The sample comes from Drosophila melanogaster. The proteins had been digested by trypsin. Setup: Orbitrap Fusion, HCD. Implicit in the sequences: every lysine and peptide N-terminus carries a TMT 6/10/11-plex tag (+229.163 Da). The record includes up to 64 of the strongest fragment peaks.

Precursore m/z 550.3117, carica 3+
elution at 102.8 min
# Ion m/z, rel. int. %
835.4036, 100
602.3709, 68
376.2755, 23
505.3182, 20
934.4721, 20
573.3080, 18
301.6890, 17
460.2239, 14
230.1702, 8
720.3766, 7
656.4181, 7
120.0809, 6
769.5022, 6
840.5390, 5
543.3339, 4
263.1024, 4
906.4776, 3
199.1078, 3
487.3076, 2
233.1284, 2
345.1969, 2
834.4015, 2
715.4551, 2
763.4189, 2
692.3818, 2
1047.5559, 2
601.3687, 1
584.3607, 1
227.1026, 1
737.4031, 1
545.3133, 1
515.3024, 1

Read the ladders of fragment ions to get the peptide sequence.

Converting the precursor at m/z 550.3117 (3+) to neutral mass gives 1647.913 Da.

y series, C-terminal end first, starting from the mass of water plus a proton (19.018):
y1 376.2755: +357.2577 = K(+229.16)
y2 505.3182: +129.0427 = E
y3 602.3709: +97.0527 = P
y4 715.4551: +113.0842 = L/I
Last y ion to MH+: 933.47 = a stretch that the mass alone does not identify

b ladder, read from the N-terminal end, beginning with a proton (1.007):
b1 345.1969: +344.1896 = D with the terminal +229.16
b2 460.2239: +115.0270 = D
b3 573.3080: +113.0841 = L/I
b4 720.3766: +147.0686 = F
b5 835.4036: +115.0270 = D
b6 934.4721: +99.0685 = V
b7 1047.5559: +113.0838 = L/I
From the last b ion to the whole peptide (MH+, less water): 583.35 = a stretch that the mass alone does not identify

Sequence matched: DDLFDVIPEK (theoretical mass 1647.913 Da). Note that the steps do not separate L from I.

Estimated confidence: 0.99
Annotated peaks:
120.0809 → imm. F
199.1078 → internal PE-CO
227.1026 → internal PE
230.1702 → tag ion
263.1024 → internal FD
301.6890 → y3^2
345.1969 → b1
376.2755 → y1
460.2239 → b2
487.3076 → y2-H2O
505.3182 → y2
545.3133 → a3
573.3080 → b3
584.3607 → y3-H2O
602.3709 → y3
692.3818 → a4
715.4551 → y4
720.3766 → b4
835.4036 → b5
906.4776 → a6
934.4721 → b6
1047.5559 → b7